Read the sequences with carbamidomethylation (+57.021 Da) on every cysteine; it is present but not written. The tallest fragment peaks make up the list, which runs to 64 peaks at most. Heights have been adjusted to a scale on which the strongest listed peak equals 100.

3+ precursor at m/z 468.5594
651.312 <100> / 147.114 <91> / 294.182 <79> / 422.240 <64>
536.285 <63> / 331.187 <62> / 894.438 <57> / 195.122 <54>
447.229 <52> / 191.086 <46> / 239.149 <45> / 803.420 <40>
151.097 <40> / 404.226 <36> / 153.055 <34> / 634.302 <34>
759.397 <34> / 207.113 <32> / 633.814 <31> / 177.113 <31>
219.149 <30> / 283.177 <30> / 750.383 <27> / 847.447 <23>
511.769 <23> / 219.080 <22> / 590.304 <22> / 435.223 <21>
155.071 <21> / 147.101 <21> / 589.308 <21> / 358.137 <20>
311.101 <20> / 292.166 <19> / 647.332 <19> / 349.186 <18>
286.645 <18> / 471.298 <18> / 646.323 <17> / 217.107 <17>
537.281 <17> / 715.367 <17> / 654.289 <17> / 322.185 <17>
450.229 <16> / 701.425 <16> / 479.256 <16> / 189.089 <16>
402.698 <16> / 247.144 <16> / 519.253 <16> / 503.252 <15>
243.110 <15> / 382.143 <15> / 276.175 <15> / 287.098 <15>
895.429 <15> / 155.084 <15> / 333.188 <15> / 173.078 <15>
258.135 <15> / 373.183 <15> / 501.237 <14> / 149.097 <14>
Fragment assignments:
- y1, 147.114
- y2, 294.182
- y4, 422.240
- y5, 536.285
- y6, 651.312
- y7, 750.383
- y9, 894.438
- y10²⁺, 511.769
- b2, 219.080
- b3, 382.143
- b6, 654.289
- y5-NH3, 519.253
- y10-NH3²⁺, 503.252
- b2-CH4SO, 155.084
- a2, 191.086
- p-CH4SO³⁺, 447.229
- int. NGA, 243.110
- int. DNG, 287.098
- int. YKG, 349.186
- int. DNGA, 358.137
Suggested sequence: M(ox)AYKGSVDNGAFK
Est. probability: 0.99
Alternative assignments: -
Modified residues: oxidation on M1
Chemical formula: C61H94N16O20S
Calculated mass: 1402.6551 Da
Share of listed intensity explained: 42%
Bonds covered: 9 of 12
Neutral mass: 1402.656 Da
Order not shown by the fragments: M1-A2, G5-S6, G10-A11

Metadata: Proteins were proteolysed with trypsin. Which instrument and fragmentation? Orbitrap Exploris 240 and HCD.